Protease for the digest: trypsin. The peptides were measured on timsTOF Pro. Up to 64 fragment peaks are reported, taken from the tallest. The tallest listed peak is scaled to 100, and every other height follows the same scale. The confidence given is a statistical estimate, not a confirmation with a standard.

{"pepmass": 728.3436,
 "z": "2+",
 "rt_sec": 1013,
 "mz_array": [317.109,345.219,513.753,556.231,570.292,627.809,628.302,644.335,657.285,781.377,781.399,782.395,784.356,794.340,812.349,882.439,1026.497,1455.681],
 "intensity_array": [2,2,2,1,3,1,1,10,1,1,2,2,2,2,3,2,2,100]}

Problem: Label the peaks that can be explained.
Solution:
  345.219 y3
  644.335 y6
  781.399 y7
  882.439 y8
  1026.497 y10
  513.753 y10^2
  570.292 y11^2
  627.809 y12^2
  317.109 b4
  812.349 b9
  556.231 b12^2
  657.285 b8-H2O
  794.340 b9-H2O
  784.356 a9
  1455.681 precursor

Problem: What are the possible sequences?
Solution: SGGDLGSTHPSDAVR (confidence 0.99)

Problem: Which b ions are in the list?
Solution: b4, b9 and b12.

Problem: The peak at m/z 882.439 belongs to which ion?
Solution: m/z 882.439 is due to y8, that is, the last 8 residues (THPSDAVR), charge 1+.

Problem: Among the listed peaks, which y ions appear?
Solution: y3, y6, y7, y8, y10, y11 and y12.